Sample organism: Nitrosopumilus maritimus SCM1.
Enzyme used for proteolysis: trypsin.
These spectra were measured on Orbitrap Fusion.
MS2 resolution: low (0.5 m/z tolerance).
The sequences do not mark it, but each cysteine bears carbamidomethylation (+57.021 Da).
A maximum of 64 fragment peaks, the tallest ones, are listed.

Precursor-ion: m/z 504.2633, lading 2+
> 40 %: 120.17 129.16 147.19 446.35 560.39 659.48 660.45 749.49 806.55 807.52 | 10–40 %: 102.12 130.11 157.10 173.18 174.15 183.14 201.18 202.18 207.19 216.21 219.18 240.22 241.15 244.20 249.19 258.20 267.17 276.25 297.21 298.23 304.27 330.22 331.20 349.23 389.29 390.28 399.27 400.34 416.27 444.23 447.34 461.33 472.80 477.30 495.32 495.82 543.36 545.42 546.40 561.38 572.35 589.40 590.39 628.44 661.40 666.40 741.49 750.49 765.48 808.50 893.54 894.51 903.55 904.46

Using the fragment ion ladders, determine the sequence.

Converting the precursor at m/z 504.2633 (2+) to neutral mass gives 1006.512 Da.

With water plus a proton (19.018) as the starting point, the y ladder from the C-terminus reads:
y1 147.19: +128.17 = K/Q
y2 276.25: +129.06 = E
y3 389.29: +113.04 = L/I
y4 446.35: +57.06 = G
y5 560.39: +114.04 = N
y6 659.48: +99.09 = V
y7 806.55: +147.07 = F
y8 893.54: +86.99 = S
Final y -> MH+: 113.98 = N

b ladder, starting at 1.007 for a proton, read from the N-terminus:
b2 202.18: +201.17 = possibly N + S (order not shown)
b3 349.23: +147.05 = F

This spectrum was matched to NSFVNGLEK, which has a computed mass of 1006.508 Da. Telling L from I or K from Q takes more than these masses.

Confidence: 99%
Peaks accounted for: imm F at 120.17; y4 at 446.35; y6 at 659.48; y1-H2O at 129.16; y5 at 560.39; y7 at 806.55; y1 at 147.19; a2 at 174.15; precursor-H2O++ at 495.32; y2 at 276.25; y2-H2O at 258.20; b2 at 202.18; b3 at 349.23; y3 at 389.29; y5 iso1 at 561.38; y8 at 893.54; y5-NH3 at 543.36